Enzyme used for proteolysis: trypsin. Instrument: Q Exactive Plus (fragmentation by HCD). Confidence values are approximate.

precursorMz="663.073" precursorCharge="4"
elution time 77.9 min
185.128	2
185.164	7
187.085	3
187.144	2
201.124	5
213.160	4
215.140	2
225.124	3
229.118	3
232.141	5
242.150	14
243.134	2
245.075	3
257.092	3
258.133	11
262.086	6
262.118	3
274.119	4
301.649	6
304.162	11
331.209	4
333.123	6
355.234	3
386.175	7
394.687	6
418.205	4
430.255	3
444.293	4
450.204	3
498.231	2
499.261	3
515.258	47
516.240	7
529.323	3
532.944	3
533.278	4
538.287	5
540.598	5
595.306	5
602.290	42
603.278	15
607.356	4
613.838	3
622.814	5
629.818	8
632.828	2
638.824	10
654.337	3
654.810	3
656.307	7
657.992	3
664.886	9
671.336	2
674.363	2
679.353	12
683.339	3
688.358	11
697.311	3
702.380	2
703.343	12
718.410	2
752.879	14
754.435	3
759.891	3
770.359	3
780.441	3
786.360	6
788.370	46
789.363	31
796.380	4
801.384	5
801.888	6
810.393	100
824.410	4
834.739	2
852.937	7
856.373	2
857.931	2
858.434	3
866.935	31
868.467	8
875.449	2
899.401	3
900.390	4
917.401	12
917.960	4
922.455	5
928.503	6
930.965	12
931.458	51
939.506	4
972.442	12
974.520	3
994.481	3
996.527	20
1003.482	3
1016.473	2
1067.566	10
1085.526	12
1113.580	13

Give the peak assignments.
y2 +ER 304.16, y3 +N 418.21, y4 +P 515.26, y4^2 258.13, y5 +S 602.29, y5^2 301.65, y6 +W 788.37, y6^2 394.69, b4 499.26, b7 +PLA 780.44, b9 +GH 974.52, b11^2 +SQ 595.31, b12^2 +S 638.82, b13^2 +V 688.36, b14^2 +E 752.88, b15^2 +D 810.39, b15^3 540.60, b16^2 +L 866.94, b17^2 +Q(+0.98) 931.46, b18^3 +W 683.34, y4-17 498.23, y6-18 770.36, y6-17^2 386.18, y7-18 899.40, y7-17 900.39, y7-18^2 450.20, y13-17^2 786.36, b12-18^2 629.82, b13-18^2 679.35, b15-18^2 801.38, b16-18^2 857.93, b17-18^2 922.46, LA internal 185.13, VE-28 internal 201.12, LQ(+0.98)-28 internal 215.14, VE internal 229.12, LAG internal 242.15, LQ(+0.98) internal 243.13, ED internal 245.08, WS internal 274.12, b15-18^2 M+1 801.89, b16-18^2 M+1 858.43

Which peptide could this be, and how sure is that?
VDQRPLAGHSQSVEDLQ(+0.98)WSPNER (firm)

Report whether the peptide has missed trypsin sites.
No, none.

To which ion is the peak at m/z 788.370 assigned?
At m/z 788.370: y6, corresponding to the last 6 residues (WSPNER), charge 1+.

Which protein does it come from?
Glutamate-rich WD repeat-containing protein 1 (l(2)09851, Q8SYL1), residues 260 to 282.

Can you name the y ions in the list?
y2, y3, y4, y5 and y6.